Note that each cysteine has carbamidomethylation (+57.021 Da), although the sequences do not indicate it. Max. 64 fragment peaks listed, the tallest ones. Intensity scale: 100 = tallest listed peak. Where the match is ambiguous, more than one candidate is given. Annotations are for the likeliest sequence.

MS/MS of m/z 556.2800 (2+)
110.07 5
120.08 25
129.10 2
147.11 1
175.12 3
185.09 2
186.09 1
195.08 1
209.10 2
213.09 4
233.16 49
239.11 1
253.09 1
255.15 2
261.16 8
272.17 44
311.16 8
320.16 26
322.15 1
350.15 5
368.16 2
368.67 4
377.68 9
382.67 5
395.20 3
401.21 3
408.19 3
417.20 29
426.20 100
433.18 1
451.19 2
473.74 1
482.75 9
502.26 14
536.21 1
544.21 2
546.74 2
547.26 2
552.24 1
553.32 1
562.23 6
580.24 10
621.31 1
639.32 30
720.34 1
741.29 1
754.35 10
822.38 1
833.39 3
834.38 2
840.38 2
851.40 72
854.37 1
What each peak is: y_1 at 175.12, y_2 at 272.17, y_3 at 401.21, y_4 at 502.26, y_5 at 639.32, y_5(2+) at 320.16, y_6 at 754.35, y_6(2+) at 377.68, y_7 at 851.40, y_7(2+) at 426.20, y_8(2+) at 482.75, b_2 at 261.16, b_7 at 840.38, y_2-NH3 at 255.15, y_5-H2O at 621.31, y_5-H2O(2+) at 311.16, y_6-H2O(2+) at 368.67, y_7-H2O at 833.39, y_7-H2O(2+) at 417.20, y_8-H2O(2+) at 473.74, b_7-H2O at 822.38, a_2 at 233.16, int(PD-CO) at 185.09, int(PD) at 213.09, int(HT) at 239.11, int(DH) at 253.09, int(PDH) at 350.15, int(HTE) at 368.16, int(PDHT) at 451.19, int(PDHTE) at 580.24, H immonium at 110.07, F immonium at 120.08
Ranking:
  FLPDHTEPR: 99%
Modifications: none | Molecular formula: C50H74N14O15 | Precursor mass error: -0.3 ppm | Matched intensity: 92% | Cleavages seen: 8 of 8 | Observed mass: 1110.545 Da

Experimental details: The sample: run type: standard. MS/MS fragmentation: HCD. No biological sample was used; the peptides were synthesised.